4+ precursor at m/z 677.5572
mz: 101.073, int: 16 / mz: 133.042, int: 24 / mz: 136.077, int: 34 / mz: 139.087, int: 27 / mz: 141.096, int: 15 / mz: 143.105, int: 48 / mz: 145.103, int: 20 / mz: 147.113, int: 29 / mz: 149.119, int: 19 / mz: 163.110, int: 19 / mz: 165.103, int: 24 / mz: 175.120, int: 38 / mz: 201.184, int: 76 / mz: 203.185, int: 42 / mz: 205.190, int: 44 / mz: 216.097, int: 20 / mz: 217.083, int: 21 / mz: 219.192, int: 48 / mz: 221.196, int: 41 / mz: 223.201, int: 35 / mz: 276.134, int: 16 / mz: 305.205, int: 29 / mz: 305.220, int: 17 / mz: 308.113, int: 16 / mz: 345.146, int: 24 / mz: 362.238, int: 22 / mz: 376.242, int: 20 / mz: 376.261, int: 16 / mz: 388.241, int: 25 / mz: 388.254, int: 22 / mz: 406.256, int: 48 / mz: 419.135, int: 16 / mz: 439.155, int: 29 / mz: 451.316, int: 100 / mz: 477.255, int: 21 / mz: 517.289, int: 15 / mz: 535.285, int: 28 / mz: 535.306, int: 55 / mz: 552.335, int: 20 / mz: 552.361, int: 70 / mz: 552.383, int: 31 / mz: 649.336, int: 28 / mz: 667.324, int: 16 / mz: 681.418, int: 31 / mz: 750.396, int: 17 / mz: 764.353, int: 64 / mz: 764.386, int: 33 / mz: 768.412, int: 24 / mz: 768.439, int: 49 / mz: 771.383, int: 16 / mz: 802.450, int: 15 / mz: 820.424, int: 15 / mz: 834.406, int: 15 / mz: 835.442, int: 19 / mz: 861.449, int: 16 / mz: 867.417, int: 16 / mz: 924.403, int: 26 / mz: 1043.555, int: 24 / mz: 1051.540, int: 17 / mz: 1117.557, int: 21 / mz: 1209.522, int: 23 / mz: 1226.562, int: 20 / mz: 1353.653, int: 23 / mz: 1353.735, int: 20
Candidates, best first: {"[iTRAQ8plex]-TENDC[Carbamidomethyl]SSQFC[Carbamidomethyl]MFQSETK[iTRAQ8plex]": 0.99}
Modified residues: an iTRAQ 8-plex tag on the N-terminus, carbamidomethylation on C5, carbamidomethylation on C10 and an iTRAQ 8-plex tag on K17
Molecular formula: C98[13C]14H175N29[15N]2O40S3
Theoretical neutral mass: 2706.2185 Da
Mass error: -6.9 ppm
Cleavages seen: 10 of 16
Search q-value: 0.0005
Protein: Serotransferrin (TF, A0ABI7XZV6)
Organism: Felis catus
Observed mass: 2706.200 Da
Ion assignments:
mz,ion
133.042,imm. C(cam)
406.256,b1
451.316,y1
517.289,b2-H2O
535.306,b2
552.361,y2
649.336,b3
681.418,y3
764.386,b4
768.439,y4
924.403,b5
1043.555,y6
1209.522,b8-NH3

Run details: The sample is from Felis catus. Sample details: time: 7 days post-infection. The digest was prepared with trypsin. The instrument in this experiment was TripleTOF 5600.